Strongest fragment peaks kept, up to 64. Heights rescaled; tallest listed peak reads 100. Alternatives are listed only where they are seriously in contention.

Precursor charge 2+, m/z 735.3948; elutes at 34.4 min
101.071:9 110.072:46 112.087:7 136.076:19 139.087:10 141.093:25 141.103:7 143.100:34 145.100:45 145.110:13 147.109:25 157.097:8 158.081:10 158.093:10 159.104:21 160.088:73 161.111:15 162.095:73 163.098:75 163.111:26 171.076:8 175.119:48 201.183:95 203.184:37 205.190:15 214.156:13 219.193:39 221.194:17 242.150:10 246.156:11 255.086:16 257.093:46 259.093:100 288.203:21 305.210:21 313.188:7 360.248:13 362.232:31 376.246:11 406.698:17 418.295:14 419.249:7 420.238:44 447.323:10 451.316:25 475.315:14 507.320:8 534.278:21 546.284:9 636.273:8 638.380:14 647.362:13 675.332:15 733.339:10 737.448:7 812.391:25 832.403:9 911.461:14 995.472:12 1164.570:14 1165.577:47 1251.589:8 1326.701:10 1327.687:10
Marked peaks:
m/z 175.119: y1
m/z 733.339: y7
m/z 832.403: y8
m/z 995.472: y9
m/z 362.232: b1
m/z 475.315: b2
m/z 638.380: b3
m/z 737.448: b4
m/z 158.093: y1-NH3
m/z 447.323: a2
m/z 101.071: imm. Q
m/z 112.087: imm. R-NH3
m/z 136.076: imm. Y
m/z 305.210: cleaved tag
Best candidate: (itraq8)-GLYVAAQGAC(cam)R, 90%
PTMs: an iTRAQ 8-plex tag on the N-terminus and carbamidomethylation on C10
Elemental formula: C56[13C]7H104N19[15N]O18S
Monoisotopic mass: 1468.7763 Da
Matched intensity: 15%
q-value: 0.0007
From protein: Agrin (AGRN, O00468)
Protein positions: 741-751
Taxon: Homo sapiens
Observed mass: 1468.775 Da

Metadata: Sample source (organism): Homo sapiens. Recorded for this sample: material: uterosacral ligament connective tissue. The peptides come from proteins digested with trypsin. These spectra were measured on Q Exactive.